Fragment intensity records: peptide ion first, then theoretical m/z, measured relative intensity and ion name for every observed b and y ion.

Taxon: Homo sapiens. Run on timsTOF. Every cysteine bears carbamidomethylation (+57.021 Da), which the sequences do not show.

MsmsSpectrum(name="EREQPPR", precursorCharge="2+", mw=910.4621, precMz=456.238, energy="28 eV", msms=[(272.1717, 244, "y2"), (286.1510, 364, "b2"), (369.2245, 999, "y3"), (415.1936, 492, "b3"), (497.2831, 410, "y4"), (543.2521, 759, "b4"), (626.3256, 728, "y5"), (640.3049, 174, "b5"), (737.3577, 225, "b6")])

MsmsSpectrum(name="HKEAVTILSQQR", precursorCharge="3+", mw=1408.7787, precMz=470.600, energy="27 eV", msms=[(395.2037, 878, "b3"), (466.2408, 944, "b4"), (518.2681, 922, "y4"), (565.3093, 285, "b5"), (631.3522, 758, "y5"), (666.3569, 758, "b6"), (744.4363, 714, "y6"), (779.4410, 99, "b7"), (845.4839, 999, "y7")])

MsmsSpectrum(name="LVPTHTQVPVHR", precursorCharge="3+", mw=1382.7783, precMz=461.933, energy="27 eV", msms=[(411.2463, 211, "y3"), (487.2700, 37, "y8++"), (487.2769, 389, "b9++"), (508.2990, 255, "y4"), (537.7938, 444, "y9++"), (586.3202, 999, "y10++"), (607.3674, 400, "y5"), (635.8544, 281, "y11++"), (735.4260, 278, "y6"), (836.4737, 340, "y7"), (876.4938, 163, "b8"), (973.5327, 204, "y8"), (1074.5803, 155, "y9")])

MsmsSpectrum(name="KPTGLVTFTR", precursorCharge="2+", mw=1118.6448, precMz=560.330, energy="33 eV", msms=[(384.2242, 792, "b4"), (497.3082, 999, "b5"), (524.2827, 896, "y4"), (623.3511, 655, "y5"), (697.4243, 919, "b7"), (736.4352, 666, "y6"), (793.4567, 562, "y7"), (894.5043, 804, "y8"), (991.5571, 781, "y9")])

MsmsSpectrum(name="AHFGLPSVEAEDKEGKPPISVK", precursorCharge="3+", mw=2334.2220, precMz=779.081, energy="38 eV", msms=[(209.1033, 357, "b2"), (333.2133, 159, "y3"), (356.1717, 370, "b3"), (413.1932, 503, "b4"), (446.2973, 251, "y4"), (505.2587, 483, "b10++"), (526.2772, 999, "b5"), (541.8320, 238, "y10++"), (543.3501, 536, "y5"), (599.3455, 529, "y11++"), (623.3300, 351, "b6"), (640.4028, 337, "y6"), (809.4305, 443, "b8"), (825.5193, 344, "y8"), (848.4205, 463, "b16++"), (905.4833, 675, "y17++"), (938.4730, 919, "b9"), (945.4733, 417, "b18++"), (954.5618, 516, "y9"), (962.0253, 390, "y18++"), (990.5360, 688, "y19++"), (1009.5101, 291, "b10"), (1064.0702, 503, "y20++"), (1082.6569, 291, "y10"), (1132.5997, 126, "y21++"), (1253.5797, 324, "b12")])

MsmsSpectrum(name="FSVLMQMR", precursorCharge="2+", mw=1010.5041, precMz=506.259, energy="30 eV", msms=[(235.1077, 349, "b2"), (306.1594, 494, "y2"), (434.2180, 598, "y3"), (565.2585, 505, "y4"), (678.3426, 999, "y5"), (706.3593, 343, "b6"), (777.4109, 593, "y6"), (864.4430, 500, "y7")])

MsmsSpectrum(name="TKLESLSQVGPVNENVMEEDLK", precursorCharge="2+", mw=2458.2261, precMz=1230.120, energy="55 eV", msms=[(343.2340, 553, "b3"), (375.2238, 687, "y3"), (472.2766, 428, "b4"), (759.4247, 410, "b7"), (764.3495, 196, "y6"), (887.4833, 651, "b8"), (977.4608, 696, "y8"), (986.5517, 999, "b9"), (1220.5464, 205, "y10"), (1416.6675, 616, "y12")])

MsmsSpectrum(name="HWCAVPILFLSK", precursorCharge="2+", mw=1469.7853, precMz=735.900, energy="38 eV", msms=[(324.1455, 676, "b2"), (347.2289, 878, "y3"), (484.1761, 797, "b3"), (494.2973, 535, "y4"), (555.2133, 373, "b4"), (607.3813, 313, "y5"), (654.2817, 585, "b5"), (751.3345, 999, "b6"), (817.5182, 969, "y7"), (864.4185, 787, "b7"), (916.5866, 444, "y8"), (977.5026, 454, "b8"), (987.6237, 504, "y9"), (1147.6544, 303, "y10"), (1237.6550, 717, "b10")])

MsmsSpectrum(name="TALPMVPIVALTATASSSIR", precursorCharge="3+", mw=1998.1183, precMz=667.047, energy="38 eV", msms=[(620.3362, 749, "y6"), (721.3839, 646, "y7"), (792.4210, 823, "y8"), (893.4687, 426, "y9"), (922.5430, 999, "b9"), (1077.5898, 162, "y11"), (1176.6583, 881, "y12")])